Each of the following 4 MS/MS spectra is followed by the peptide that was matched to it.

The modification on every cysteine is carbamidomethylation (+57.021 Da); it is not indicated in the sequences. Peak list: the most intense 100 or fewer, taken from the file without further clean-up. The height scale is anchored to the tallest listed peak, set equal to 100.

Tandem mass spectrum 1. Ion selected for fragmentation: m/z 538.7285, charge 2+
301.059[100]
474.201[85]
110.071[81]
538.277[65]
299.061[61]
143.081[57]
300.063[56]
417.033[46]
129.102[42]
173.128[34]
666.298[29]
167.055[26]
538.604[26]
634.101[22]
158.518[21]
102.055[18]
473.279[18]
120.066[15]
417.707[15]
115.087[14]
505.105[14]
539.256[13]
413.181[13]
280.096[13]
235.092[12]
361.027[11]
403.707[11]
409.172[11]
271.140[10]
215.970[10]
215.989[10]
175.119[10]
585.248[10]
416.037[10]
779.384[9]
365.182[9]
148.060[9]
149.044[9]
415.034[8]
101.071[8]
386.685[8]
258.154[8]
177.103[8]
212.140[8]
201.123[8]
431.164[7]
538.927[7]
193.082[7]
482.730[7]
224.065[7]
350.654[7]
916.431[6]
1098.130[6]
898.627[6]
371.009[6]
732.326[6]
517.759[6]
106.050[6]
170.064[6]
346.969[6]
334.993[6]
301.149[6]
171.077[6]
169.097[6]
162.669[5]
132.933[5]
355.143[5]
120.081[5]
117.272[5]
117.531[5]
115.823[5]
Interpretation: AAAGACTPPCT
How sure: 99%
Elemental formula: C42H69N13O16S2
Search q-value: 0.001
From protein: Isoform 2 of 28S rRNA (cytosine-C(5))-methyltransferase (NSUN5, Q96P11-2)
Observed mass: 1075.442 Da
Order not shown by the fragments: A3-G4, A5-T7
Identified fragments:
| m/z | ion |
|---|---|
| 102.055 | y1-H2O |
| 115.087 | a2 |
| 120.066 | y1 |
| 143.081 | b2 |
| 271.140 | b4 |
| 280.096 | y2 |
| 355.143 | internal PPC |
| 474.201 | y4 |
| 585.248 | b7-H2O |

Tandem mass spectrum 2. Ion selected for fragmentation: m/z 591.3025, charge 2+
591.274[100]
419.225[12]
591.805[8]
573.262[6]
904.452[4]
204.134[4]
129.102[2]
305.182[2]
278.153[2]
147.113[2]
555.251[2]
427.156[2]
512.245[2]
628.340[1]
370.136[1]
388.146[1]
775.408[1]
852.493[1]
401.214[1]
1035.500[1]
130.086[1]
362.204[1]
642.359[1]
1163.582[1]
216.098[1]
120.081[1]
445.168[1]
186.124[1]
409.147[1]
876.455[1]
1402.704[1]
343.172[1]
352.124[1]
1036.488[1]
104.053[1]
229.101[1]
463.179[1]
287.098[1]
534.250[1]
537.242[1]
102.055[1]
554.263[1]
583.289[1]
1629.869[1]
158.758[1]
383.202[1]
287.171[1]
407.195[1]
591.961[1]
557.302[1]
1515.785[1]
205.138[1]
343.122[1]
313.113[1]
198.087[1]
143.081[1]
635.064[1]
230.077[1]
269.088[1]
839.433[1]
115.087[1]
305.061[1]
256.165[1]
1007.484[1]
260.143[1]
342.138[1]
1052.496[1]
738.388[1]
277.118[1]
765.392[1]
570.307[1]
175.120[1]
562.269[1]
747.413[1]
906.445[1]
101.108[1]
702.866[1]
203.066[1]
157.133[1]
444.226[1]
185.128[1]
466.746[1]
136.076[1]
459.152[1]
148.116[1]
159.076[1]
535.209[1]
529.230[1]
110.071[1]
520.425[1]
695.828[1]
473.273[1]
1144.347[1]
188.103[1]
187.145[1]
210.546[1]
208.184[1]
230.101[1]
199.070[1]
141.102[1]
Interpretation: RADTLAFEMK
How sure: 99%
Elemental formula: C51H84N14O16S
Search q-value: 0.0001
From protein: Protein Hook homolog 1 (HOOK1, Q9UJC3)
Observed mass: 1180.590 Da
Order not shown by the fragments: R1-D3
Identified fragments:
| m/z | ion |
|---|---|
| 101.108 | immonium K |
| 102.055 | immonium E |
| 104.053 | immonium M |
| 120.081 | immonium F |
| 129.102 | y1-H2O |
| 130.086 | y1-NH3 |
| 147.113 | y1 |
| 148.116 | y1 M+1 |
| 260.143 | y2-H2O |
| 278.153 | y2 |
| 343.172 | b3 |
| 407.195 | y3 |
| 537.242 | y4-NH3 |
| 554.263 | y4 |
| 557.302 | b5 |
| 628.340 | b6 |
| 738.388 | y6 |
| 747.413 | a7 |
| 775.408 | b7 |
| 839.433 | y7 |
| 876.455 | a8 |
| 904.452 | b8 |
| 1007.484 | y9-H2O |
| 1035.500 | b9 |

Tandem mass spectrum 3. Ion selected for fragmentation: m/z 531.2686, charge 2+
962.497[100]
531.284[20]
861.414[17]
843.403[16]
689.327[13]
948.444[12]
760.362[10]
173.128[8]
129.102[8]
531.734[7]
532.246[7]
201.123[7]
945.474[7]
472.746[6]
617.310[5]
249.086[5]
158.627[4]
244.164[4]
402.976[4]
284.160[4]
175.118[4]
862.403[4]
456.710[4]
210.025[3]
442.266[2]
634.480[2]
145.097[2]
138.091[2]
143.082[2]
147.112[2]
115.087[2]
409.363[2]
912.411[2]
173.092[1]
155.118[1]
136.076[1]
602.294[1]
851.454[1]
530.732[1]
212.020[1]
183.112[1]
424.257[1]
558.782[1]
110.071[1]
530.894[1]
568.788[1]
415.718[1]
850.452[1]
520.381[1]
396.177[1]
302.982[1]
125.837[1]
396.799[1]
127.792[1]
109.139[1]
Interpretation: LSTASCPTPK
How sure: 99%
Elemental formula: C44H76N12O16S
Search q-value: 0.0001
From protein: Gephyrin (GPHN, Q9NQX3)
Observed mass: 1060.523 Da
Order not shown by the fragments: P7-T8
Identified fragments:
| m/z | ion |
|---|---|
| 129.102 | y1-H2O |
| 147.112 | y1 |
| 173.128 | a2 |
| 183.112 | b2-H2O |
| 201.123 | b2 |
| 244.164 | y2 |
| 284.160 | b3-H2O |
| 424.257 | y4-H2O |
| 442.266 | y4 |
| 602.294 | y5 |
| 689.327 | y6 |
| 760.362 | y7 |
| 843.403 | y8-H2O |
| 861.414 | y8 |
| 948.444 | y9 |

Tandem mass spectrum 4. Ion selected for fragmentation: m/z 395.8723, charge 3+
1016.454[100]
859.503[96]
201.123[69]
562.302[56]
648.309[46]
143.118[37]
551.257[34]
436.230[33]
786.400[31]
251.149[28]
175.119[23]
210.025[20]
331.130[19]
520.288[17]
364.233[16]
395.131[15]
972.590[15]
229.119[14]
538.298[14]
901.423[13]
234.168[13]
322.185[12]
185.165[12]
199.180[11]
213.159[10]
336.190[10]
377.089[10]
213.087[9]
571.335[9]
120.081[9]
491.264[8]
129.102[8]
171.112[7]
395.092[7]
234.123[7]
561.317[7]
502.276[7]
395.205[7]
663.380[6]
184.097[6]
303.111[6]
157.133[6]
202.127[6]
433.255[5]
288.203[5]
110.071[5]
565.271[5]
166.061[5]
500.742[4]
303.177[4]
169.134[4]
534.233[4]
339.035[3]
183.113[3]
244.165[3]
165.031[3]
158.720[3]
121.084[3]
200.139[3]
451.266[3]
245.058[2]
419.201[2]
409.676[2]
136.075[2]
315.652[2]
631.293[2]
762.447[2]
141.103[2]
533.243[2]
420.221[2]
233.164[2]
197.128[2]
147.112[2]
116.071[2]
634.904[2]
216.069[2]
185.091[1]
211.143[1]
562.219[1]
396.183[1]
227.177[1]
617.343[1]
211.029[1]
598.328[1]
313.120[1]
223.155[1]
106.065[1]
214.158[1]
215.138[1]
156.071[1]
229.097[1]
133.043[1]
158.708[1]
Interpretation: LHLSSPDNFR
How sure: 99%
Elemental formula: C52H80N16O16
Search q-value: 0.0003
From protein: Unconventional myosin-VI (MYO6, Q9UM54)
Observed mass: 1184.595 Da
Order not shown by the fragments: L1-H2
Identified fragments:
| m/z | ion |
|---|---|
| 110.071 | immonium H |
| 120.081 | immonium F |
| 175.119 | y1 |
| 223.155 | a2 |
| 251.149 | b2 |
| 315.652 | y5-H2O++ |
| 322.185 | y2 |
| 364.233 | b3 |
| 419.201 | y3-NH3 |
| 433.255 | b4-H2O |
| 436.230 | y3 |
| 451.266 | b4 |
| 520.288 | b5-H2O |
| 533.243 | y4-H2O |
| 534.233 | y4-NH3 |
| 538.298 | b5 |
| 551.257 | y4 |
| 617.343 | b6-H2O |
| 648.309 | y5 |

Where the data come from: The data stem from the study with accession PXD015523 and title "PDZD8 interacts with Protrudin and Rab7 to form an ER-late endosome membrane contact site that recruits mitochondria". The specimen is from Homo sapiens. DSP-crosslinked HCT116 lysates; antibody pull-down on protein G magnetic beads, on-column trypsin digestion, C18 StageTips; 50 cm PepMap column, 140 min gradient, Q Exactive Plus, data-dependent top-10 HCD; MaxQuant/Andromeda peak lists. Enzymatic digestion was performed using trypsin. MS used: Q Exactive Plus. Fragments with a clear isotope pattern were recalculated as singly charged ions.